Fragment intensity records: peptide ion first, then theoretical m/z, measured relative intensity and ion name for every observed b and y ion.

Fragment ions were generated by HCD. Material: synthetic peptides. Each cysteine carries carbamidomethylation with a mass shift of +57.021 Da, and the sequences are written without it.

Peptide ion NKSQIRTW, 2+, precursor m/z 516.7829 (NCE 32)
m/z 205.097 intensity 3.0 assignment y1; m/z 243.145 intensity 9.0 assignment b2; m/z 306.145 intensity 3.0 assignment y2; m/z 330.177 intensity 4.0 assignment b3; m/z 459.761 intensity 15.0 assignment y7++; m/z 462.246 intensity 7.0 assignment y3; m/z 575.330 intensity 11.0 assignment y4; m/z 703.389 intensity 26.0 assignment y5; m/z 727.421 intensity 1.0 assignment b6; m/z 790.421 intensity 100.0 assignment y6;
m/z 918.516 intensity 2.0 assignment y7

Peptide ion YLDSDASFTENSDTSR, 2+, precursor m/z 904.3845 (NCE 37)
m/z 175.119 intensity 51.0 assignment y1; m/z 262.151 intensity 19.0 assignment y2; m/z 277.155 intensity 41.0 assignment b2; m/z 363.199 intensity 100.0 assignment y3; m/z 392.182 intensity 22.0 assignment b3; m/z 478.226 intensity 11.0 assignment y4; m/z 565.258 intensity 17.0 assignment y5; m/z 679.301 intensity 53.0 assignment y6; m/z 808.343 intensity 39.0 assignment y7; m/z 909.391 intensity 83.0 assignment y8;
m/z 1056.459 intensity 76.0 assignment y9; m/z 1143.491 intensity 100.0 assignment y10; m/z 1214.528 intensity 65.0 assignment y11; m/z 1329.555 intensity 23.0 assignment y12; m/z 1416.587 intensity 30.0 assignment y13; m/z 1531.614 intensity 62.0 assignment y14

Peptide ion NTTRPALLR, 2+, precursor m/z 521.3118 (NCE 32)
m/z 175.119 intensity 100.0 assignment y1; m/z 216.098 intensity 18.0 assignment b2; m/z 285.192 intensity 7.0 assignment y5++; m/z 288.203 intensity 5.0 assignment y2; m/z 363.243 intensity 5.0 assignment y6++; m/z 413.767 intensity 7.0 assignment y7++; m/z 464.290 intensity 6.0 assignment y8++; m/z 473.247 intensity 22.0 assignment b4; m/z 569.377 intensity 81.0 assignment y5; m/z 641.337 intensity 8.0 assignment b6;
m/z 754.421 intensity 26.0 assignment b7; m/z 867.505 intensity 49.0 assignment b8

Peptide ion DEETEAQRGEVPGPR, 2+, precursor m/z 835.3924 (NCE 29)
m/z 175.119 intensity 6.0 assignment y1; m/z 245.077 intensity 4.0 assignment b2; m/z 272.172 intensity 2.0 assignment y2; m/z 374.119 intensity 4.0 assignment b3; m/z 426.246 intensity 32.0 assignment y4; m/z 434.243 intensity 2.0 assignment y8++; m/z 475.167 intensity 2.0 assignment b4; m/z 525.314 intensity 37.0 assignment y5; m/z 533.791 intensity 24.0 assignment y10++; m/z 598.313 intensity 3.0 assignment y11++;
m/z 648.836 intensity 31.0 assignment y12++; m/z 711.378 intensity 13.0 assignment y7; m/z 713.358 intensity 33.0 assignment y13++; m/z 777.879 intensity 100.0 assignment y14++; m/z 959.406 intensity 3.0 assignment b8; m/z 1145.471 intensity 32.0 assignment b10; m/z 1244.539 intensity 23.0 assignment b11

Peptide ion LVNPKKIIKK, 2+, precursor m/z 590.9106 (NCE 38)
m/z 147.113 intensity 66.0 assignment y1; m/z 213.160 intensity 96.0 assignment b2; m/z 275.208 intensity 48.0 assignment y2; m/z 327.203 intensity 23.0 assignment b3; m/z 379.287 intensity 7.0 assignment y6++; m/z 388.292 intensity 16.0 assignment y3; m/z 427.813 intensity 57.0 assignment y7++; m/z 453.810 intensity 7.0 assignment b8++; m/z 484.834 intensity 41.0 assignment y8++; m/z 501.376 intensity 27.0 assignment y4;
m/z 517.858 intensity 8.0 assignment b9++; m/z 534.369 intensity 13.0 assignment y9++; m/z 629.471 intensity 36.0 assignment y5; m/z 680.445 intensity 30.0 assignment b6; m/z 757.566 intensity 21.0 assignment y6; m/z 793.529 intensity 42.0 assignment b7; m/z 854.619 intensity 100.0 assignment y7; m/z 906.614 intensity 25.0 assignment b8; m/z 968.661 intensity 42.0 assignment y8

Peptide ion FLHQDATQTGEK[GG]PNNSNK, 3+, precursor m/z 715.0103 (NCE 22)
m/z 261.156 intensity 9.0 assignment y2; m/z 398.219 intensity 18.0 assignment b3; m/z 458.236 intensity 16.9 assignment y7++; m/z 521.751 intensity 13.5 assignment b9++; m/z 551.268 intensity 12.4 assignment y9++; m/z 601.792 intensity 27.0 assignment y10++; m/z 665.821 intensity 10.1 assignment y11++; m/z 673.326 intensity 100.0 assignment y6; m/z 735.852 intensity 73.0 assignment b12++; m/z 751.863 intensity 11.2 assignment y13++;
m/z 809.377 intensity 11.2 assignment y14++; m/z 873.406 intensity 42.7 assignment y15++; m/z 898.422 intensity 14.6 assignment b15++; m/z 915.464 intensity 18.0 assignment y7; m/z 941.448 intensity 13.5 assignment b8; m/z 941.936 intensity 28.1 assignment y16++; m/z 1042.495 intensity 12.4 assignment b9

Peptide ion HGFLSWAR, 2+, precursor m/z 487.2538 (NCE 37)
m/z 175.119 intensity 29.0 assignment y1; m/z 195.088 intensity 61.0 assignment b2; m/z 246.156 intensity 5.0 assignment y2; m/z 342.156 intensity 14.0 assignment b3; m/z 432.235 intensity 5.0 assignment y3; m/z 455.240 intensity 3.0 assignment b4; m/z 519.267 intensity 16.0 assignment y4; m/z 542.272 intensity 3.0 assignment b5; m/z 632.352 intensity 22.0 assignment y5; m/z 728.352 intensity 1.0 assignment b6;
m/z 779.420 intensity 32.0 assignment y6; m/z 836.441 intensity 100.0 assignment y7

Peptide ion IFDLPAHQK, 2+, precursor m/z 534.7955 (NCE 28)
m/z 147.113 intensity 17.0 assignment y1; m/z 261.160 intensity 28.0 assignment b2; m/z 275.171 intensity 8.0 assignment y2; m/z 347.206 intensity 6.0 assignment y6++; m/z 376.187 intensity 57.0 assignment b3; m/z 412.230 intensity 6.0 assignment y3; m/z 478.253 intensity 17.0 assignment y8++; m/z 489.271 intensity 5.0 assignment b4; m/z 580.320 intensity 89.0 assignment y5; m/z 693.404 intensity 31.0 assignment y6;
m/z 808.431 intensity 100.0 assignment y7; m/z 922.478 intensity 7.0 assignment b8; m/z 955.500 intensity 36.0 assignment y8

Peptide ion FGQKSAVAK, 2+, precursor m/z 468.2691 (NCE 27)
m/z 147.113 intensity 100.0 assignment y1; m/z 205.097 intensity 20.0 assignment b2; m/z 218.150 intensity 61.0 assignment y2; m/z 317.218 intensity 10.0 assignment y3; m/z 333.156 intensity 20.0 assignment b3; m/z 366.224 intensity 18.0 assignment y7++; m/z 388.255 intensity 7.0 assignment y4; m/z 394.735 intensity 84.0 assignment y8++; m/z 461.251 intensity 8.0 assignment b4; m/z 475.287 intensity 58.0 assignment y5;
m/z 548.283 intensity 6.0 assignment b5; m/z 603.382 intensity 53.0 assignment y6; m/z 619.320 intensity 26.0 assignment b6; m/z 718.388 intensity 53.0 assignment b7; m/z 731.441 intensity 18.0 assignment y7; m/z 788.462 intensity 24.0 assignment y8; m/z 789.425 intensity 48.0 assignment b8

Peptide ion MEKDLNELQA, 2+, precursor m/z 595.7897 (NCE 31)
m/z 218.114 intensity 74.0 assignment y2; m/z 261.090 intensity 25.0 assignment b2; m/z 331.198 intensity 11.0 assignment y3; m/z 430.695 intensity 45.0 assignment b7++; m/z 487.237 intensity 9.0 assignment b8++; m/z 504.212 intensity 16.0 assignment b4; m/z 617.296 intensity 23.0 assignment b5; m/z 731.339 intensity 22.0 assignment b6; m/z 860.382 intensity 100.0 assignment b7; m/z 930.489 intensity 17.0 assignment y8;
m/z 973.466 intensity 39.0 assignment b8; m/z 1059.532 intensity 8.0 assignment y9

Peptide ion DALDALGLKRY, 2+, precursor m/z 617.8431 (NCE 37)
m/z 182.081 intensity 27.0 assignment y1; m/z 187.071 intensity 51.0 assignment b2; m/z 300.155 intensity 31.0 assignment b3; m/z 318.695 intensity 3.0 assignment y5++; m/z 338.182 intensity 10.0 assignment y2; m/z 375.237 intensity 8.0 assignment y6++; m/z 410.756 intensity 12.0 assignment y7++; m/z 415.182 intensity 19.0 assignment b4; m/z 449.256 intensity 8.0 assignment b9++; m/z 466.277 intensity 13.0 assignment y3;
m/z 524.811 intensity 7.0 assignment y9++; m/z 579.361 intensity 9.0 assignment y4; m/z 636.383 intensity 100.0 assignment y5; m/z 749.467 intensity 50.0 assignment y6; m/z 820.504 intensity 66.0 assignment y7; m/z 935.531 intensity 79.0 assignment y8; m/z 1048.615 intensity 15.0 assignment y9

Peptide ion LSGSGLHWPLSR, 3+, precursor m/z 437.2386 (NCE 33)
m/z 175.119 intensity 15.0 assignment y1; m/z 201.123 intensity 9.0 assignment b2; m/z 236.648 intensity 1.0 assignment y4++; m/z 262.151 intensity 5.0 assignment y2; m/z 375.235 intensity 4.0 assignment y3; m/z 398.217 intensity 25.0 assignment y6++; m/z 402.198 intensity 3.0 assignment b5; m/z 454.759 intensity 2.0 assignment y7++; m/z 472.288 intensity 100.0 assignment y4; m/z 483.269 intensity 5.0 assignment y8++;
m/z 526.785 intensity 7.0 assignment y9++; m/z 555.296 intensity 12.0 assignment y10++; m/z 598.812 intensity 26.0 assignment y11++; m/z 658.367 intensity 69.0 assignment y5; m/z 795.426 intensity 35.0 assignment y6; m/z 908.510 intensity 3.0 assignment y7; m/z 935.473 intensity 1.0 assignment b9; m/z 965.532 intensity 3.0 assignment y8; m/z 1052.564 intensity 1.0 assignment y9

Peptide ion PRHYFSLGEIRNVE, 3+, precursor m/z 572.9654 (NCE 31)
m/z 148.060 intensity 100.0 assignment y1; m/z 247.129 intensity 12.0 assignment y2; m/z 254.161 intensity 6.0 assignment b2; m/z 277.645 intensity 14.0 assignment b4++; m/z 351.180 intensity 21.0 assignment b5++; m/z 391.220 intensity 17.0 assignment b3; m/z 394.696 intensity 45.0 assignment b6++; m/z 451.238 intensity 8.0 assignment b7++; m/z 465.256 intensity 4.0 assignment y8++; m/z 479.748 intensity 8.0 assignment b8++;
m/z 517.273 intensity 16.0 assignment y4; m/z 554.283 intensity 26.0 assignment b4; m/z 630.357 intensity 27.0 assignment y5; m/z 678.862 intensity 7.0 assignment b11++; m/z 701.352 intensity 12.0 assignment b5; m/z 735.884 intensity 21.0 assignment b12++; m/z 759.400 intensity 16.0 assignment y6; m/z 785.418 intensity 8.0 assignment b13++; m/z 788.384 intensity 22.0 assignment b6; m/z 816.421 intensity 80.0 assignment y7;
m/z 901.468 intensity 6.0 assignment b7; m/z 929.505 intensity 16.0 assignment y8; m/z 1016.537 intensity 21.0 assignment y9

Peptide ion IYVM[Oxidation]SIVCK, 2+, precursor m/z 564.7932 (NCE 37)
m/z 147.113 intensity 14.0 assignment y1; m/z 277.155 intensity 60.0 assignment b2; m/z 307.143 intensity 100.0 assignment y2; m/z 376.223 intensity 8.0 assignment b3; m/z 377.185 intensity 3.0 assignment y6++; m/z 406.212 intensity 63.0 assignment y3; m/z 426.720 intensity 6.0 assignment y7++; m/z 519.296 intensity 12.0 assignment y4; m/z 523.258 intensity 2.0 assignment b4; m/z 606.328 intensity 53.0 assignment y5;
m/z 610.291 intensity 2.0 assignment b5; m/z 753.363 intensity 42.0 assignment y6; m/z 852.432 intensity 39.0 assignment y7; m/z 1015.495 intensity 14.0 assignment y8